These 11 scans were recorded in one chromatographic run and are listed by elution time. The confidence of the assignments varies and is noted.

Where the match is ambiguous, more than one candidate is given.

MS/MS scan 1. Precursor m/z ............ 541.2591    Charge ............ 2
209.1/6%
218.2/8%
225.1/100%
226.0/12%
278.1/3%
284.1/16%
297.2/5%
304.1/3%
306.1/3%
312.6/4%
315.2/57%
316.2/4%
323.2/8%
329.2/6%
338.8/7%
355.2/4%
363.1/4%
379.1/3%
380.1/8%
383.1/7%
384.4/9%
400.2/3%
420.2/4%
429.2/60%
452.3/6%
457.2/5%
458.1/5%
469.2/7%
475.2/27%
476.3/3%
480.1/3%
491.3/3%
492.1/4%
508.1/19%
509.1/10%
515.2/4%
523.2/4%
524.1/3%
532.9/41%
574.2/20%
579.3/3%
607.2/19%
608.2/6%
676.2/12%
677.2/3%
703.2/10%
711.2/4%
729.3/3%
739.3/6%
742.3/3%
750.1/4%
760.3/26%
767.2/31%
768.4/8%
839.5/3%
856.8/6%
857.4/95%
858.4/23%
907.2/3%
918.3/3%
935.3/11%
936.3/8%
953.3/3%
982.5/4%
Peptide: unassigned

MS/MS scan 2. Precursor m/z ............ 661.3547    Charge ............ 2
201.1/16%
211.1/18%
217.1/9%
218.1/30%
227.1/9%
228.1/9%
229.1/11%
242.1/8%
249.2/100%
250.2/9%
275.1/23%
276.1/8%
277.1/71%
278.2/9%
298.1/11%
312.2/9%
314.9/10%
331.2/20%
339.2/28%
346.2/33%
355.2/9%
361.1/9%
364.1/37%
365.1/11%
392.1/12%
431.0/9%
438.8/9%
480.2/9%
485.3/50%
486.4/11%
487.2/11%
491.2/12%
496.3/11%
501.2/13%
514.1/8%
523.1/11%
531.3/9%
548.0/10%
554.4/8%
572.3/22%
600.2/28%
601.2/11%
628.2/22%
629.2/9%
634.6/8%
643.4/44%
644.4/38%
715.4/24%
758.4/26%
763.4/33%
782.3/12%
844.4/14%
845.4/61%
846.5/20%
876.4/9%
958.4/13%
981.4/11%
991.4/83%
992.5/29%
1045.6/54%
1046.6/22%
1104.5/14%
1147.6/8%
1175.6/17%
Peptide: FESLSDASPLKK (prob. 99%)
Monoisotopic mass: 1320.6925 Da
Residues the ladder does not order: F1-E2, P9-L10
Matched peaks: 275.1 -> y(2) | 485.3 -> y(4) | 572.3 -> y(5) | 643.4 -> y(6) | 758.4 -> y(7) | 845.4 -> y(8) | 958.4 -> y(9) | 1045.6 -> y(10) | 277.1 -> b(2) | 364.1 -> b(3) | 1175.6 -> b(11) | 346.2 -> b(3)-H2O | 249.2 -> a(2) | 1147.6 -> a(11) | 365.1 -> b(3)+i | 486.4 -> y(4)+i | 846.5 -> y(8)+i | 1046.6 -> y(10)+i

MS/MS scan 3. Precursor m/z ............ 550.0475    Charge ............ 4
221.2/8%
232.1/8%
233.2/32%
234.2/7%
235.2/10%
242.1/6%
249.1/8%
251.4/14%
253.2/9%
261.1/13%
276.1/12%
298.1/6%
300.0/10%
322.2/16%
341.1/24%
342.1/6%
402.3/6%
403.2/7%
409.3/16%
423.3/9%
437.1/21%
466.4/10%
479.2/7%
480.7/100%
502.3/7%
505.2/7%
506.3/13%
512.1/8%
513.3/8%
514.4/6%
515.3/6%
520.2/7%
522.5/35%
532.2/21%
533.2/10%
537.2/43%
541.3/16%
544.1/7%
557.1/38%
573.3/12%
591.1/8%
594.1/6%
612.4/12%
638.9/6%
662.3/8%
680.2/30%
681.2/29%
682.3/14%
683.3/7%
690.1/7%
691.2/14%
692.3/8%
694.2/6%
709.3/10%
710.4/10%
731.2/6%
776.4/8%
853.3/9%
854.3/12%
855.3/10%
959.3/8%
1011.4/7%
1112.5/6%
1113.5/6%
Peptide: RFHAIGYNILATEGTAGYLK via the M+2 peak (prob. 85%); else RFHAIGYN[Deamidated]ILATEGTAGYLK via the M+1 peak (prob. 15%)
Monoisotopic mass: 2194.1535 Da
Residues the ladder does not order: R1-H3, I5-N8, L10-E13, G14-K20
Matched peaks for the leading candidate: 709.3 -> y(7) | 221.2 -> b(3)²⁺ | 512.1 -> b(4) | 480.7 -> b(8)²⁺ | 537.2 -> b(9)²⁺ | 242.1 -> y(2)-H2O | 276.1 -> a(2) or y(5)²⁺ | 423.3 -> y(3) or b(7)²⁺ | 959.3 -> b(8) or b(18)-H2O²⁺

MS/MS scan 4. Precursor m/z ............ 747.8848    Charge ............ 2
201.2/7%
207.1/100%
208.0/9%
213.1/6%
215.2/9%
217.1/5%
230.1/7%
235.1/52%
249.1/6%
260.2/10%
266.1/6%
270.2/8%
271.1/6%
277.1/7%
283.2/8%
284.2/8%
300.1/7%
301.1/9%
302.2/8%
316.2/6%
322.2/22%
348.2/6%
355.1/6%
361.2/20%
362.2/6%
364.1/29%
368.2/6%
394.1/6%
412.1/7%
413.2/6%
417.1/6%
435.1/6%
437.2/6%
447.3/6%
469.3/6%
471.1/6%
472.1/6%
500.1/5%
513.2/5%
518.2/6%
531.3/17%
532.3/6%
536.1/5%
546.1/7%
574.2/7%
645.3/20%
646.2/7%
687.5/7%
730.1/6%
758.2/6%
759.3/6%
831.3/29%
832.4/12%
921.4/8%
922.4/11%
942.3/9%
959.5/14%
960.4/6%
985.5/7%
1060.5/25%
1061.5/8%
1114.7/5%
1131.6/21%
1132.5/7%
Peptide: SFEATQWNGLTIK (prob. 99%)
Monoisotopic mass: 1493.7514 Da
Residues the ladder does not order: S1-F2, G9-L10, I12-K13
Matched peaks: 260.2 -> y(2) | 361.2 -> y(3) | 531.3 -> y(5) | 645.3 -> y(6) | 831.3 -> y(7) | 959.5 -> y(8) | 1060.5 -> y(9) | 1131.6 -> y(10) | 235.1 -> b(2) | 364.1 -> b(3) | 435.1 -> b(4) | 536.1 -> b(5) | 217.1 -> b(2)-H2O | 417.1 -> b(4)-H2O | 518.2 -> b(5)-H2O | 207.1 -> a(2) | 362.2 -> y(3)+i | 532.3 -> y(5)+i | 960.4 -> y(8)+i | 1061.5 -> y(9)+i | 1132.5 -> y(10)+i

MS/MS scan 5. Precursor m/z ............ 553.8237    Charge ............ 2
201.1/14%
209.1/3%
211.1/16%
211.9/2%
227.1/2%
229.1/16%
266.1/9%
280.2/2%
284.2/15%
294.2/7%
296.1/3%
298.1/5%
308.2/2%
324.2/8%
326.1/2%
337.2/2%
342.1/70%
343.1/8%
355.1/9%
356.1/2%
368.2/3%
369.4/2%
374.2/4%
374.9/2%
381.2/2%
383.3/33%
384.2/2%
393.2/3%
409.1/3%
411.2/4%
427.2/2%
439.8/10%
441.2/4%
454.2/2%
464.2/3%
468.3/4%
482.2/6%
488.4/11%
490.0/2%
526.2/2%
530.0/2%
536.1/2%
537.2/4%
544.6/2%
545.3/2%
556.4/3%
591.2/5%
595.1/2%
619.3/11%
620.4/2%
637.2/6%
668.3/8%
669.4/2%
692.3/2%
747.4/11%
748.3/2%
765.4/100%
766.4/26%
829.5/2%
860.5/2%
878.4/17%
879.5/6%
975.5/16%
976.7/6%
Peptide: MPLPISLAHK (prob. 99%)
Monoisotopic mass: 1105.6318 Da
Residues the ladder does not order: I5-S6, H9-K10
Matched peaks: 284.2 -> y(2) | 355.1 -> y(3) | 468.3 -> y(4) | 668.3 -> y(6) | 765.4 -> y(7) | 383.3 -> y(7)²⁺ | 878.4 -> y(8) | 439.8 -> y(8)²⁺ | 975.5 -> y(9) | 488.4 -> y(9)²⁺ | 229.1 -> b(2) | 342.1 -> b(3) | 266.1 -> y(2)-H2O | 337.2 -> y(3)-H2O | 537.2 -> y(5)-H2O | 747.4 -> y(7)-H2O | 860.5 -> y(8)-H2O | 211.1 -> b(2)-H2O | 324.2 -> b(3)-H2O | 201.1 -> a(2) | 411.2 -> a(4) | 356.1 -> y(3)+i | 669.4 -> y(6)+i | 766.4 -> y(7)+i | 879.5 -> y(8)+i | 976.7 -> y(9)+i

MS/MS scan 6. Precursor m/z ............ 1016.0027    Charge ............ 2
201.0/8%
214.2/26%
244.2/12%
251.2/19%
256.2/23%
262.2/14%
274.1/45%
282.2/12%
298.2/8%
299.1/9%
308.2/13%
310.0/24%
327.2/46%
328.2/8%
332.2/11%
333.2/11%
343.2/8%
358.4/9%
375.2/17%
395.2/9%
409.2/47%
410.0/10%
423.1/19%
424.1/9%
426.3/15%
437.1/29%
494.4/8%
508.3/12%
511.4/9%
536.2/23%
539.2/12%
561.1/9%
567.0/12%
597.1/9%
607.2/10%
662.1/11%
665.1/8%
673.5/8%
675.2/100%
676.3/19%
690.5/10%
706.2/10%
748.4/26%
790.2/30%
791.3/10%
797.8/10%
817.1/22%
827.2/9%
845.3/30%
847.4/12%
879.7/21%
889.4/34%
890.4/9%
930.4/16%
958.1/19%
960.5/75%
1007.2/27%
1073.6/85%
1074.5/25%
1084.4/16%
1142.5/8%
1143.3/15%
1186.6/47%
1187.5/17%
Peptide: ASDYVN[Deamidated]GHILAVDGGWLSR (prob. 95%)
Monoisotopic mass: 2029.9858 Da
Residues the ladder does not order: A1-D3, N6-H8, S18-R19
Matched peaks: 262.2 -> y(2) | 375.2 -> y(3) | 561.1 -> y(4) | 675.2 -> y(6) | 790.2 -> y(7) | 889.4 -> y(8) | 960.5 -> y(9) | 1073.6 -> y(10) | 1186.6 -> y(11) | 748.4 -> y(14)²⁺ | 274.1 -> b(3) | 437.1 -> b(4) | 536.2 -> b(5) | 845.3 -> b(8) | 1142.5 -> b(11) | 827.2 -> b(8)-H2O | 409.2 -> a(4) | 508.3 -> a(5) | 817.1 -> a(8) | 1007.2 -> p-H2O²⁺ | 676.3 -> y(6)+i | 791.3 -> y(7)+i | 890.4 -> y(8)+i | 1074.5 -> y(10)+i | 1187.5 -> y(11)+i

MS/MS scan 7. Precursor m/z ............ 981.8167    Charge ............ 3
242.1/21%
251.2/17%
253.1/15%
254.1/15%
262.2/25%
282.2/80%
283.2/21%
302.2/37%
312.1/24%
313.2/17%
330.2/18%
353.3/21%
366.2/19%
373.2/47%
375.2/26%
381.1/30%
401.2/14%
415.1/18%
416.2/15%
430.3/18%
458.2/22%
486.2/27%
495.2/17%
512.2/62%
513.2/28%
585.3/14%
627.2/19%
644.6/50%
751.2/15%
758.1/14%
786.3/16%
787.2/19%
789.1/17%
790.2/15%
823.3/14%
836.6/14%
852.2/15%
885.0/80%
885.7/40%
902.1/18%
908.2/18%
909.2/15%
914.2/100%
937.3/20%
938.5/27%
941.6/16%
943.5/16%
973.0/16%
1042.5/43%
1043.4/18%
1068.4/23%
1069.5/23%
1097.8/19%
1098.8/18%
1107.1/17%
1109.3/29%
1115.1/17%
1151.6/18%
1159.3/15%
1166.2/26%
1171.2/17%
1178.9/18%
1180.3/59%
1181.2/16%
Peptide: GFPAIVFQHEIDHLN[Deamidated]GVMFYDHIDK (prob. 45%); else GFPAIVFQHEIDHLNGVMFYDHIDK via the M+1 peak (prob. 35%)
Matched peaks for the leading candidate: 262.2 -> y(2) | 375.2 -> y(3) | 512.2 -> y(4) | 627.2 -> y(5) | 937.3 -> y(7) | 1068.4 -> y(8) | 1042.5 -> y(17)²⁺ | 1180.3 -> y(19)²⁺ | 914.2 -> y(23)³⁺ | 302.2 -> b(3) | 373.2 -> b(4) | 486.2 -> b(5) | 585.3 -> b(6) | 938.5 -> b(17)²⁺ | 1159.3 -> b(20)²⁺ | 513.2 -> y(4)+i

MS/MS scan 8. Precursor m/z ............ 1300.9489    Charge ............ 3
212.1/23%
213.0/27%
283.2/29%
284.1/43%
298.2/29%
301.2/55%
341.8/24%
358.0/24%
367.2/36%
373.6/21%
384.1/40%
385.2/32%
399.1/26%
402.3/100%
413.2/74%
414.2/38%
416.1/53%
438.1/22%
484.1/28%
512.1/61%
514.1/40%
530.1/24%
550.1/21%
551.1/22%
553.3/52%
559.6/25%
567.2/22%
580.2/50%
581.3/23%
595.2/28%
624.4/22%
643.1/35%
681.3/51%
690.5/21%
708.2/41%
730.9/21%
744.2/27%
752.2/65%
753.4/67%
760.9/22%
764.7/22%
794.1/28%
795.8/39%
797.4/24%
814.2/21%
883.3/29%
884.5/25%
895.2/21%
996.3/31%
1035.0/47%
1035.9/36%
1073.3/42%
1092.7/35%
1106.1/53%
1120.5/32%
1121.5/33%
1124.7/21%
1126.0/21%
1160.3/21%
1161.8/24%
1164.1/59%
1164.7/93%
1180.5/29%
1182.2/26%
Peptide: DGQTPVSEVMSTELVSGNPNMSLEDASQLMAQHQIR via the M+1 peak (prob. 90%)
Monoisotopic mass: 3898.8136 Da
Residues the ladder does not order: D1-Q3, P5-E8, V9-V15, G17-N18, P19-S27, Q34-R36
Matched peaks: 416.1 -> y(3) | 553.3 -> y(4) | 681.3 -> y(5) | 752.2 -> y(6) | 883.3 -> y(7) | 996.3 -> y(8) | 1124.7 -> y(9) | 1035.0 -> y(18)²⁺ | 1120.5 -> y(20)²⁺ | 1164.1 -> y(21)²⁺ | 301.2 -> b(3) | 402.3 -> b(4) | 814.2 -> b(8) | 399.1 -> y(3)-NH3 | 384.1 -> b(4)-H2O | 580.2 -> b(6)-H2O | 797.4 -> b(8)-NH3 | 581.3 -> b(6)-H2O+i

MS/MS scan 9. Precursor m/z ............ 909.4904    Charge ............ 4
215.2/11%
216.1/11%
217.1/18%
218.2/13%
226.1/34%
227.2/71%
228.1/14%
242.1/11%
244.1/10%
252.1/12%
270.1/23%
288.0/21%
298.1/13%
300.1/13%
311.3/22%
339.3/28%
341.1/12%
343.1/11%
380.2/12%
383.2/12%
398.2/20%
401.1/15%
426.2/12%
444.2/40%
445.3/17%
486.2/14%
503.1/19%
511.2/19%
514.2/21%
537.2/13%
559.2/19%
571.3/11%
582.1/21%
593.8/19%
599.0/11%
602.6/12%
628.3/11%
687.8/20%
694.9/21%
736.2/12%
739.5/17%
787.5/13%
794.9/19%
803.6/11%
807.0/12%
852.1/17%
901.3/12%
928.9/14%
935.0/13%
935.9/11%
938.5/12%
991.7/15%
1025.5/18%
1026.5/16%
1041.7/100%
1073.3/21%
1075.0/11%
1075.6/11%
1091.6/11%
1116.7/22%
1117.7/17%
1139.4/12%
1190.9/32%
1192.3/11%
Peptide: IIADTPGAIGYLAFSYLTDDKVTALSID[Dehydrated]GVKPEAK (prob. 25%); else IIADTPGAIGYLAFSYLTDDKVTALS[Dehydrated]IDGVKPEAK (prob. 5%)
Matched peaks for the leading candidate: 444.2 -> y(4) | 938.5 -> y(9) | 1025.5 -> y(10) | 991.7 -> y(19)²⁺ | 1073.3 -> y(20)²⁺ | 1116.7 -> y(21)²⁺ | 227.2 -> b(2) | 298.1 -> b(3) | 514.2 -> b(5) | 739.5 -> b(8) | 426.2 -> y(4)-H2O

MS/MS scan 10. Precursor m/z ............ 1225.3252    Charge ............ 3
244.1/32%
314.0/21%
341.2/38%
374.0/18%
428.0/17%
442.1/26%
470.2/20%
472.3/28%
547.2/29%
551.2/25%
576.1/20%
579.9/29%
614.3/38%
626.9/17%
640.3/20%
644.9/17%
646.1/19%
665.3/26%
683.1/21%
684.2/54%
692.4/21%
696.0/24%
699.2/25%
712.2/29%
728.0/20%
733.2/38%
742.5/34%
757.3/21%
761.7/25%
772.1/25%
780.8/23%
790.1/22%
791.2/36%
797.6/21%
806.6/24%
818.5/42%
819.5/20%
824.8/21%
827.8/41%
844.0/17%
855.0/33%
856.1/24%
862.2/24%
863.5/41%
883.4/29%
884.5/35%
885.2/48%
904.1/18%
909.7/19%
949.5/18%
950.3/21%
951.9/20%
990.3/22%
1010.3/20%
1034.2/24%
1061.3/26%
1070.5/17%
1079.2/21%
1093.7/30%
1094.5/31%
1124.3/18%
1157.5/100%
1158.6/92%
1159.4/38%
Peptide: not identified

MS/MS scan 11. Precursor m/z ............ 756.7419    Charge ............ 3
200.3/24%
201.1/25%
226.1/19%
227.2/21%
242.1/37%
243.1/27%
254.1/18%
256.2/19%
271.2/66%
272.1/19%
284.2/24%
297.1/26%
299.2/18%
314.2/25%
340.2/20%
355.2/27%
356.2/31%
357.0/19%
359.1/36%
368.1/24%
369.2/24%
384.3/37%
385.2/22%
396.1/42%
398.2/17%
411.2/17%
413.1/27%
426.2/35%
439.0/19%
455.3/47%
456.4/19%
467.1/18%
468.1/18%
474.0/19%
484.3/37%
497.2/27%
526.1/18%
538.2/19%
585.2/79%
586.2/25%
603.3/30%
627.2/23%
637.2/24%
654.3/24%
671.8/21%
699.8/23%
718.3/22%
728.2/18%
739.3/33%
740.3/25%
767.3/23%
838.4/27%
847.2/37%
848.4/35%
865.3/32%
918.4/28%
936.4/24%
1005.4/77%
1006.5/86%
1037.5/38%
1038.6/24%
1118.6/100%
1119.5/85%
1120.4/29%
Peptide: AGAVNAGLLAAQILS[Dehydrated]AFDEDLAR (prob. 70%); else AGAVNAGLLAAQILSAFDED[Dehydrated]LAR (prob. 10%); else AGAVNAGLLAAQILSAFD[Dehydrated]EDLAR (prob. 5%)
Matched peaks for the leading candidate: 359.1 -> y(3) | 474.0 -> y(4) | 603.3 -> y(5) | 718.3 -> y(6) | 865.3 -> y(7) | 936.4 -> y(8) | 1005.4 -> y(9) | 1118.6 -> y(10) | 299.2 -> b(4) | 413.1 -> b(5) | 484.3 -> b(6) | 654.3 -> b(8) | 767.3 -> b(9) | 838.4 -> b(10) | 455.3 -> b(11)²⁺ | 1037.5 -> b(12) | 918.4 -> y(8)-H2O | 396.1 -> b(5)-NH3 | 467.1 -> b(6)-NH3 | 637.2 -> b(8)-NH3 | 1038.6 -> b(12)+i | 1119.5 -> y(10)+i

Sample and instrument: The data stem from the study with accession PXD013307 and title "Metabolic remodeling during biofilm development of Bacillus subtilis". Derived from Bacillus subtilis subsp. subtilis NCIB 3610 = ATCC 6051 = DSM 10. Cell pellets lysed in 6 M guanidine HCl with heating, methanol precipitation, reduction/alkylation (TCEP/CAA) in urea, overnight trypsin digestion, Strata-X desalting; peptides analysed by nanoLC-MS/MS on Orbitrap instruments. The sample: strain: NCIB 3610; material: pellicle biofilm cells; time: 32 h. The protease here was trypsin. Spectra were acquired by HCD fragmentation. MS2 resolution: low (0.5 m/z tolerance).